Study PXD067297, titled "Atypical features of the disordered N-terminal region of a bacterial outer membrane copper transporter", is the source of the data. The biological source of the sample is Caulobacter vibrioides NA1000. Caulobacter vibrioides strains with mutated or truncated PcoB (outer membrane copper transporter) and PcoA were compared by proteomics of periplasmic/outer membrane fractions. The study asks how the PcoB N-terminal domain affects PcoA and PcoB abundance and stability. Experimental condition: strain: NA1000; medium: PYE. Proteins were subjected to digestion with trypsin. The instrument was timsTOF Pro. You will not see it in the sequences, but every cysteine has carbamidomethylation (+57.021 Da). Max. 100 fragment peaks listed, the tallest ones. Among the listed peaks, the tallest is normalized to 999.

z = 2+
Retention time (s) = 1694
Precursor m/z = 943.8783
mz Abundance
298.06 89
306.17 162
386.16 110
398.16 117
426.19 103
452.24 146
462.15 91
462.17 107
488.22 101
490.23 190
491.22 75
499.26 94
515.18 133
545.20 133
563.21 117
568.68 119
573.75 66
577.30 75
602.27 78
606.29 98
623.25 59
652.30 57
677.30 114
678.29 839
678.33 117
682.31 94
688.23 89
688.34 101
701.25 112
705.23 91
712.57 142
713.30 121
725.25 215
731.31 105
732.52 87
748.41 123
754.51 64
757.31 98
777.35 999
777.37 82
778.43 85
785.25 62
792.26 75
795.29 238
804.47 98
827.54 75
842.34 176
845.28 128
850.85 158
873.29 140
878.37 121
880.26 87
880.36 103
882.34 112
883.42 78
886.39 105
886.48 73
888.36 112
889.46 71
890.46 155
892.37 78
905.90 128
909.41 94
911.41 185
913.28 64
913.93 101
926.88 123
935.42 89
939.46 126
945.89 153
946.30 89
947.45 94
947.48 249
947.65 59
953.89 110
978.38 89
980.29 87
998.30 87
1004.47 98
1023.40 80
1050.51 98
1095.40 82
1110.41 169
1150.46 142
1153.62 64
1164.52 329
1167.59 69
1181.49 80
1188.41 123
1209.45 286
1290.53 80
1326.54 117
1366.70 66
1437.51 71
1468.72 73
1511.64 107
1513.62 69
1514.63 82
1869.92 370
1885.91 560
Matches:
* DAGMSTCCGGIVGMGEQ[Deamidated]R 95%
Mods: deamidation on Q17
Elemental formula: C71H119N23O29S4
Theoretical neutral mass: 1885.7427 Da
Precursor error: -0.3 ppm
Matched intensity: 30%
Source protein: Biotin synthase (bioB, B8H640)
Residues: 187-204
Taxon: Caulobacter vibrioides
Neutral mass: 1885.742 Da
Fragment assignments: 777.35 y7+, 678.29 y6+, 1164.52 y11+, 1209.45 b12+, 490.23 y4+, 842.34 y16-NH3++, 1110.41 b11+, 850.85 y16++, 545.20 b6-H2O+, 713.30 y13++, 563.21 b6+, 462.17 b5+, 1004.47 y10+, 947.45 y9+, 705.23 b7-H2O+, 573.75 y11-H2O++